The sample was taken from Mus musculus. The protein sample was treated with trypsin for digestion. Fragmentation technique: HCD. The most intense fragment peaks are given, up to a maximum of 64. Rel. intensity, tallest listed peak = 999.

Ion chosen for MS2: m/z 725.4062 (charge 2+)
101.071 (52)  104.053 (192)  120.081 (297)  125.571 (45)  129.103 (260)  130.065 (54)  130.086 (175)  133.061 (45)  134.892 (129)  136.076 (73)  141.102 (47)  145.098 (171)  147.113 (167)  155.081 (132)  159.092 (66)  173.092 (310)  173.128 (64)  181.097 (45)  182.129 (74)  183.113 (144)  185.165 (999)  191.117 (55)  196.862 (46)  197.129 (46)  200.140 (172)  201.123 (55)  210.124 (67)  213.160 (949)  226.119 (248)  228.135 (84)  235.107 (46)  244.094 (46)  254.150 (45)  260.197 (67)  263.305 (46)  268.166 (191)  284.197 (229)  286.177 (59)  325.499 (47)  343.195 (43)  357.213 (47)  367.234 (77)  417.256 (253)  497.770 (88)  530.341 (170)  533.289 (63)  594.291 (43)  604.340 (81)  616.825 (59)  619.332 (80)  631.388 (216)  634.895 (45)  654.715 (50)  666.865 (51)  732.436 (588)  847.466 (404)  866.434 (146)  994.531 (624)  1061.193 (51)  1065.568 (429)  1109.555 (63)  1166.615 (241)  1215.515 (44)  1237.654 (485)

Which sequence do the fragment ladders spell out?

The 2+ precursor at m/z 725.4062 corresponds to a neutral mass of 1448.798 Da.

Starting from water plus a proton (19.018), the y series reads from the C-terminus:
y1 147.113: +128.095 = K
y(n) 417.256: +270.143 = a gap consistent with N + R
y(n) 530.341: +113.085 = L/I
y(n) 631.388: +101.047 = T
y(n) 732.436: +101.048 = T
y(n) 847.466: +115.030 = D
y(n) 994.531: +147.065 = F
y(n) 1065.568: +71.037 = A
y(n) 1166.615: +101.047 = T
y(n) 1237.654: +71.039 = A
Remainder from the last y ion to MH+: 212.15 = a gap consistent with L/I + V

b series | from N-terminus | start H+ (1.007):
b2 213.160: +212.153 = a gap consistent with L/I + V
b3 284.197: +71.037 = A

What the steps support is <gap 212.153>ATAFDTTL<gap 270.143>K; they leave the rest open. Any L could be I.

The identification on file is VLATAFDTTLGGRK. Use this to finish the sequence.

212.153 Da is VL, whose residues add up to 212.152.
270.143 Da is GGR, whose residues add up to 270.144.
The peptide's calculated mass is 1448.799 Da.

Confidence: 99%
Fragment annotation: 185.165 -> a2 | 213.160 -> b2 | 994.531 -> y9 | 732.436 -> y7 | 1237.654 -> y12 | 1065.568 -> y10 | 847.466 -> y8 | 173.092 -> internal AT | 120.081 -> imm(F) | 129.103 -> y1-H2O | 417.256 -> y4 | 1166.615 -> y11 | 284.197 -> b3 | 631.388 -> y6 | 268.166 -> internal LAT-H2O | 130.086 -> y1-NH3 | 145.098 -> internal AT-CO | 530.341 -> y5 | 147.113 -> y1 | 155.081 -> internal AT-H2O | 497.770 -> y9++ | 228.135 -> internal LGG | 619.332 -> y12++ | 367.234 -> b4-H2O | 533.289 -> y10++ | 286.177 -> internal LAT | 666.865 -> y13-H2O++ | 357.213 -> internal LATA